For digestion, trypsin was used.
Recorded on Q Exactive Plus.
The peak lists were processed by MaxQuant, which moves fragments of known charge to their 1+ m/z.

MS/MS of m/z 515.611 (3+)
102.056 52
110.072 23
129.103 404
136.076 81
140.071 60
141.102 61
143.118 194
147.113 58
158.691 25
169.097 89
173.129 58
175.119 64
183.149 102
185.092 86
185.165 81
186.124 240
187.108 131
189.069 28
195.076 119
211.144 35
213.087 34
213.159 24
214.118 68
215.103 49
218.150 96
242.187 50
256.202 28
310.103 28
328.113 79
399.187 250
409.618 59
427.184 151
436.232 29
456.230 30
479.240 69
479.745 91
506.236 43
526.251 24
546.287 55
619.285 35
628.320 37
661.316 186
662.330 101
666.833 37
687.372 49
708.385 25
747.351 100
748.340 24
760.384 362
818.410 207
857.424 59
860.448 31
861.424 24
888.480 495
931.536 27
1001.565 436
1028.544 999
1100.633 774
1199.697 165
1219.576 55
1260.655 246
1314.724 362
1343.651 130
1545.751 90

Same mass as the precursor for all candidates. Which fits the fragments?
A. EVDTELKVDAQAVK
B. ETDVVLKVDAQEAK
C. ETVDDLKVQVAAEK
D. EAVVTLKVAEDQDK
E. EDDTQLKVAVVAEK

Pick B, ETDVVLKVDAQEAK. Matches (b and y ions) = 3 for A, 11 for B, 5 for C, 2 for D and 2 for E.

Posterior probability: 0.99
Peak labels: 102.06 [a1], 129.10 [y1-H2O], 147.11 [y1], 185.17 [internal-VL-CO], 187.11 [internal-DV-CO], 213.09 [b2-H2O], 213.16 [internal-VL], 215.10 [internal-DV], 218.15 [y2], 242.19 [internal-LK], 328.11 [b3-H2O], 427.18 [b4-H2O], 436.23 [y8-NH3(2+)], 526.25 [b5-H2O], 546.29 [y5], 661.32 [y6], 708.39 [y13(2+)], 760.38 [y7], 888.48 [y8], 1001.57 [y9], 1100.63 [y10], 1199.70 [y11], 1314.72 [y12]